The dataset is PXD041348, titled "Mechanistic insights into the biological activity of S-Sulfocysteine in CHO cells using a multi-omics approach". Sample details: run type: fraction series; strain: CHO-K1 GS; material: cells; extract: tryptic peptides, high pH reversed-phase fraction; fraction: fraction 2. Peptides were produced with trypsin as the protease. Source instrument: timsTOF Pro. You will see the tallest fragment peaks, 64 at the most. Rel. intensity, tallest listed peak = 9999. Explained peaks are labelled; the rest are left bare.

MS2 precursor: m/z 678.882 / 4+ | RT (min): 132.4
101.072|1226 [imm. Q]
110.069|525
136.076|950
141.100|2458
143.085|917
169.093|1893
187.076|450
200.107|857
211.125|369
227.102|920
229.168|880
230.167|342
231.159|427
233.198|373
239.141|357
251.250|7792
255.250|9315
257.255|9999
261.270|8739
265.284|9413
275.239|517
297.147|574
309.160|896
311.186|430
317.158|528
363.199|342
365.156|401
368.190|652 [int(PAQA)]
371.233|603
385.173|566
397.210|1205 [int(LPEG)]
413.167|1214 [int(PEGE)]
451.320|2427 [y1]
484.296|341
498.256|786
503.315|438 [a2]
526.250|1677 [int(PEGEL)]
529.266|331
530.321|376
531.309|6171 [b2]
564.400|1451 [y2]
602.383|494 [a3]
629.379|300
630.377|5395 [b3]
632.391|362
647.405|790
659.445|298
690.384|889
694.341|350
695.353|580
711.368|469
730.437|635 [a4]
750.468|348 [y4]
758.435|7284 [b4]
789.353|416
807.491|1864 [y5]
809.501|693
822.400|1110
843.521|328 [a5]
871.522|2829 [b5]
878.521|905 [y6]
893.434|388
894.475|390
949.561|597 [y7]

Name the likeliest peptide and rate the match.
{"(+304.21)-PEVQLPEGELPAQAAAGADLK(+304.21)": "99%"}

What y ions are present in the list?
y1, y2, y4, y5, y6 and y7.